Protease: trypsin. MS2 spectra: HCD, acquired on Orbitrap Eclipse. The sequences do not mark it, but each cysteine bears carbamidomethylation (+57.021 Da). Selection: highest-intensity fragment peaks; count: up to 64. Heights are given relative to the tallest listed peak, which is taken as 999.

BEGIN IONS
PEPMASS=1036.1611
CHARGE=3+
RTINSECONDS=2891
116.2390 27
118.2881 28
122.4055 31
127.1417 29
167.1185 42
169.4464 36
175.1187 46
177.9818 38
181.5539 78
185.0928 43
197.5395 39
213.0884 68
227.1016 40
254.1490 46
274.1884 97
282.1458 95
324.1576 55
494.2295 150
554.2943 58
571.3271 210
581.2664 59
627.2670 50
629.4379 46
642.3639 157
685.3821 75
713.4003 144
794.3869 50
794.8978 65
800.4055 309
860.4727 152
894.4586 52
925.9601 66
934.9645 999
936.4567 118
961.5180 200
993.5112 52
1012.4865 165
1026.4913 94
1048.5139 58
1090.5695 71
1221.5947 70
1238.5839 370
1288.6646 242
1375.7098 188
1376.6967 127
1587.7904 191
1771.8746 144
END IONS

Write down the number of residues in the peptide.
29 residues in total.

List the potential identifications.
* PMTKNLDPDPEPPSPDSPTETFAAPAEVR - 0.99

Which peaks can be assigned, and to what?
934.96 y18++; 1238.58 b11; 800.41 b7; 1288.66 y12; 571.33 y5; 961.52 y9; 1587.79 y15; 1375.71 y13; 1012.49 b9; 642.36 y6; 860.47 y8; 494.23 internal PPSPD; 1771.87 y17; 713.40 y7; 274.19 y2; 282.15 internal PPS; 685.38 b6; 1090.57 y10; 213.09 internal DP; 925.96 y18-H2O++; 581.27 internal PPSPDS; 554.29 y5-NH3; 324.16 internal PEP; 627.27 internal PDSPTE; 794.39 y15++; 175.12 y1; 185.09 internal PS

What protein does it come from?
Spindlin interactor and repressor of chromatin-binding protein (SPINDOC, Q9BUA3), residues 235 to 263.

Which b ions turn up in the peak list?
b6, b7, b9 and b11.

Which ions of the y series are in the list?
y1, y2, y5, y6, y7, y8, y9, y10, y12, y13, y15, y17 and y18.